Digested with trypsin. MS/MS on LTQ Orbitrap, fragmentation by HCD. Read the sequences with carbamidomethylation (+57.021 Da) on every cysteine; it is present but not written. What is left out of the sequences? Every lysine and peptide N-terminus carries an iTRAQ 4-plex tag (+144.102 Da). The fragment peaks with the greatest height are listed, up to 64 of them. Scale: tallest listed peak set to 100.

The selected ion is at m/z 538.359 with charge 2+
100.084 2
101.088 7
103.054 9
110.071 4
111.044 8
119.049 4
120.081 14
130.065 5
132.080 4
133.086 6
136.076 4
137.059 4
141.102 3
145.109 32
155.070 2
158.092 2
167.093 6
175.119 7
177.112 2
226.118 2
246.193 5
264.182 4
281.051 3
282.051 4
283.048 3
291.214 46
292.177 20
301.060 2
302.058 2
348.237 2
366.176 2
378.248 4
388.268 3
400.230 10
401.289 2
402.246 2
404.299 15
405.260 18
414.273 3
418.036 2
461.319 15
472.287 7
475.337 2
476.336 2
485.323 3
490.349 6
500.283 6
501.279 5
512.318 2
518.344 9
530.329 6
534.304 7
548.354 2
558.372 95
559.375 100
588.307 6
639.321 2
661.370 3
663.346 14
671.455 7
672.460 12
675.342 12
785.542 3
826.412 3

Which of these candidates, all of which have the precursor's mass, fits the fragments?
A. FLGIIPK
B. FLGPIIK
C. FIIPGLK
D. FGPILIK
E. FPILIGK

Option C, FIIPGLK.

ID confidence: confident
Assignments: 120.081: imm(F), 145.109: whole tag, 264.182: a1+, 291.214: y1+, 292.177: b1+, 404.299: y2+, 405.260: b2+, 461.319: y3+, 490.349: a3+, 518.344: b3+, 558.372: y4+, 671.455: y5+